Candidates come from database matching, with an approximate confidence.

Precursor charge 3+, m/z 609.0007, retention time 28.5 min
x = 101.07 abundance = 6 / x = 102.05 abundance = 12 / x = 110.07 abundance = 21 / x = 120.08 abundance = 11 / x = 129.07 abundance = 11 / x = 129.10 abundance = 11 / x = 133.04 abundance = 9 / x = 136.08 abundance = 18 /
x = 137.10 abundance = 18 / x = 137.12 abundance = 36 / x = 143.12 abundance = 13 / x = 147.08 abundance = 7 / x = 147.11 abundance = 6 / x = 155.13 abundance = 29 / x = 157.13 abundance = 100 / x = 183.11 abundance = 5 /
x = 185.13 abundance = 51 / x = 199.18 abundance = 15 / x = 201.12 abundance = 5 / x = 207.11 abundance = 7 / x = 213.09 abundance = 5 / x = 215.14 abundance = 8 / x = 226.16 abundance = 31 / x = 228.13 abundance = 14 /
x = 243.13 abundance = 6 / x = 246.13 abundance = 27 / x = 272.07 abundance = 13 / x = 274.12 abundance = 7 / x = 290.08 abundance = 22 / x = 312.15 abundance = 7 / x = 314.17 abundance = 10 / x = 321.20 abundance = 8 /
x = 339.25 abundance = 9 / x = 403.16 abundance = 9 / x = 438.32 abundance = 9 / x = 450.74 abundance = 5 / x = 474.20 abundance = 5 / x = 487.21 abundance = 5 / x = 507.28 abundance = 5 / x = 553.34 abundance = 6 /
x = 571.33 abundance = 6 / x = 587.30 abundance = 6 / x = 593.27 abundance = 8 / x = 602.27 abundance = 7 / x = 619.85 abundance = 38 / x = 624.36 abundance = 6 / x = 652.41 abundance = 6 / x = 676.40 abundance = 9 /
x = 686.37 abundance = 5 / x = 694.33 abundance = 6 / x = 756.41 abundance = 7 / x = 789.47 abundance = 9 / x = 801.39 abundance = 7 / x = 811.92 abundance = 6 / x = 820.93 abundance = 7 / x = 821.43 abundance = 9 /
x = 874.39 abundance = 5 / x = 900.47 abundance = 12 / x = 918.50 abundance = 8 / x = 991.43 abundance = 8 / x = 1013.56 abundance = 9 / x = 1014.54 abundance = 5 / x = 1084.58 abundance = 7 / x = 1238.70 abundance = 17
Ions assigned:
155.13,y1
226.16,y2
339.25,y3
438.32,y4
553.34,y5
652.41,y6
789.47,y7
918.50,y8
571.33,y10++
1238.70,y11
619.85,y11++
676.40,y12++
756.41,y13++
820.93,y14++
185.13,b2
314.17,b3
474.20,b4
587.30,b10++
694.33,b12++
137.12,y1-H2O
811.92,y14-H2O++
157.13,a2
215.14,internal LE-CO
243.13,internal LE
246.13,internal C(cam)L-CO
272.07,internal EC(cam)-H2O
274.12,internal C(cam)L
290.08,internal EC(cam)
321.20,internal PSK(+8)
403.16,internal LEC(cam)
686.37,internal PSK(+8)EHV
102.05,imm. E
110.07,imm. H
133.04,imm. C(cam)
821.43,y14++ M+1
Likeliest peptide: ALEC(cam)LPSK(+8)EHVDVIAK(+8)
Assignment confidence: secure
Could also be: none found
Modified residues: carbamidomethylation on C4, a heavy SILAC label on K8 and a heavy SILAC label on K16
Monoisotopic mass: 1823.9786 Da
Precursor mass error: +0.9 ppm
Intensity explained: 70%
Bonds covered: 13 of 15
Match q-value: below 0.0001
From protein: Protein RRP5 homolog (PDCD11, Q14690)
Residues: 1751-1766
Taxon: Homo sapiens
Precursor neutral mass: 1823.980 Da

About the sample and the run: Biological source: Homo sapiens. Sample conditions: strain: HEK293T; material: nuclear extract pull-down; extract: mononucleosome pull-down, in-gel digest; bait: H2AK119ub1 mononucleosome and unmodified H2A mononucleosome mixed. Peptides were generated by digestion with trypsin. Spectra from Q Exactive, fragmentation method HCD.